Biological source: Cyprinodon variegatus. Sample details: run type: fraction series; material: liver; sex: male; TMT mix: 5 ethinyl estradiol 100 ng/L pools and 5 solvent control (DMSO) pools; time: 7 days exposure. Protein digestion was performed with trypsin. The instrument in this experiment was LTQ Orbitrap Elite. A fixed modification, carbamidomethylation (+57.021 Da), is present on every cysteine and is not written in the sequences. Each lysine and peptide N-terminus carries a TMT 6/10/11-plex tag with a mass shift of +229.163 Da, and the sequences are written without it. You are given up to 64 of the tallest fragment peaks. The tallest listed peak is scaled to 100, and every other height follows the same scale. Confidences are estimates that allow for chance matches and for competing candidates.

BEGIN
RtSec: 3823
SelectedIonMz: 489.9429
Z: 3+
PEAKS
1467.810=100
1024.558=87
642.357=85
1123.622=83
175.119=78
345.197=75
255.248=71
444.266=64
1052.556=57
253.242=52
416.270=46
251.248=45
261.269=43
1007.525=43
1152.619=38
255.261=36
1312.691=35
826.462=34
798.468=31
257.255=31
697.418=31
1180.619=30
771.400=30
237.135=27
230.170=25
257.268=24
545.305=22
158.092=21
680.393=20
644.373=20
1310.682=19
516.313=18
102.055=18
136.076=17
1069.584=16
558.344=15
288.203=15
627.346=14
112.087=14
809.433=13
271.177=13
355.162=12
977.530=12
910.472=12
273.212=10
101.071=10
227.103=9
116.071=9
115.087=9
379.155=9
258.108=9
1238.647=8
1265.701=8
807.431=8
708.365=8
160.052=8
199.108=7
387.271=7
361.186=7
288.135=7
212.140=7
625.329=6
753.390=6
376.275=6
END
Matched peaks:
175.12: y1
288.20: y2
545.31: y4
642.36: y5
771.40: y6
1024.56: y8
1123.62: y9
345.20: b1
444.27: b2
697.42: b4
826.46: b5
1052.56: b7
1180.62: b8
158.09: y1-NH3
271.18: y2-NH3
625.33: y5-NH3
753.39: y6-H2O
910.47: y7-NH3
1007.53: y8-NH3
680.39: b4-NH3
809.43: b5-NH3
416.27: a2
798.47: a5
1152.62: a8
1467.81: precursor
199.11: int(EP-CO)
227.10: int(EP)
258.11: int(EQ)
355.16: int(PEQ)
101.07: Q immonium
102.06: E immonium
112.09: R-NH3 immonium
230.17: tag ion
Candidates:
1. DVPREPEQLR	firm, 99%
Molecular formula: C60[13C]4H107N18[15N]O20
Theoretical neutral mass: 1466.8044 Da
Error: +1.7 ppm
Cleavages seen: 8 of 9
Order not shown by the fragments: P3-R4